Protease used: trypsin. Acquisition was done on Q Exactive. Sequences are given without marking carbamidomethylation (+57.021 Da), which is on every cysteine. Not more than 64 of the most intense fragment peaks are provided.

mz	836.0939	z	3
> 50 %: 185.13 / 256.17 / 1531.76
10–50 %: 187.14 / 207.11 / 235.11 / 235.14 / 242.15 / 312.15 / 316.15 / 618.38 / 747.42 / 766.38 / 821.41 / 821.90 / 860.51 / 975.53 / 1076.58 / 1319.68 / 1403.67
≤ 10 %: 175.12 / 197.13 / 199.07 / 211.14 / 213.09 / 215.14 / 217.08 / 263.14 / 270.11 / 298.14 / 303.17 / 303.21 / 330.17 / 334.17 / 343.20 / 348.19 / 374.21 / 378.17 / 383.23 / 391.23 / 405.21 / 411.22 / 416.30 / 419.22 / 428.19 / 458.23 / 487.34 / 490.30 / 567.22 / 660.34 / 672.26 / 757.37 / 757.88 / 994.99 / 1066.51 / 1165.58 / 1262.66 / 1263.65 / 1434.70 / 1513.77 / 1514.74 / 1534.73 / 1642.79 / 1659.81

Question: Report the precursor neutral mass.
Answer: A neutral mass of 2505.260 Da follows from (m/z − 1.00728) × 3.

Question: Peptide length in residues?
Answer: It contains 22 residues.

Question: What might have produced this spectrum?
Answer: ALAYVDTLQPDGWTDIEMALRK
Chance of being right: 0.99
Also possible: n/a

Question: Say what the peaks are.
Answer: 303.21 [y(2)+] | 416.30 [y(3)+] | 487.34 [y(4)+] | 618.38 [y(5)+] | 747.42 [y(6)+] | 374.21 [y(6)++] | 860.51 [y(7)+] | 1076.58 [y(9)+] | 1262.66 [y(10)+] | 1319.68 [y(11)+] | 660.34 [y(11)++] | 1434.70 [y(12)+] | 766.38 [y(13)++] | 1659.81 [y(14)+] | 994.99 [y(17)++] | 185.13 [b(2)+] | 256.17 [b(3)+] | 419.22 [b(4)+] | 975.53 [b(9)+] | 1531.76 [b(14)+] | 1513.77 [y(13)-H2O+] | 757.37 [y(13)-H2O++] | 757.88 [y(13)-NH3++] | 1642.79 [y(14)-NH3+] | 821.41 [y(14)-H2O++] | 821.90 [y(14)-NH3++] | 1514.74 [b(14)-NH3+] | 391.23 [a(4)+] | 187.14 [internal-TL-CO] | 197.13 [internal-TL-H2O] | 199.07 [internal-DT-H2O] | 207.11 [internal-AY-CO] | 213.09 [internal-PD] | 215.14 [internal-TL] | 217.08 [internal-DT] | 235.11 [internal-AY] | 235.14 [internal-YV-CO] | 242.15 [internal-LQ] | 263.14 [internal-YV] | 270.11 [internal-PDG] | 298.14 [internal-VDT-H2O] | 312.15 [internal-DTL-H2O] | 316.15 [internal-VDT] | 330.17 [internal-DTL] | 334.17 [internal-AYV] | 343.20 [internal-TLQ] | 348.19 [internal-LAY] | 378.17 [internal-YVD] | 458.23 [internal-DTLQ]

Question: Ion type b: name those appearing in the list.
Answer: b2, b3, b4, b9 and b14.

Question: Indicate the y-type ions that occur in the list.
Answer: y2, y3, y4, y5, y6, y7, y9, y10, y11, y12, y13, y14 and y17.

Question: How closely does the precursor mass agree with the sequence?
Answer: Expected m/z 836.0931; deviation +1.0 ppm.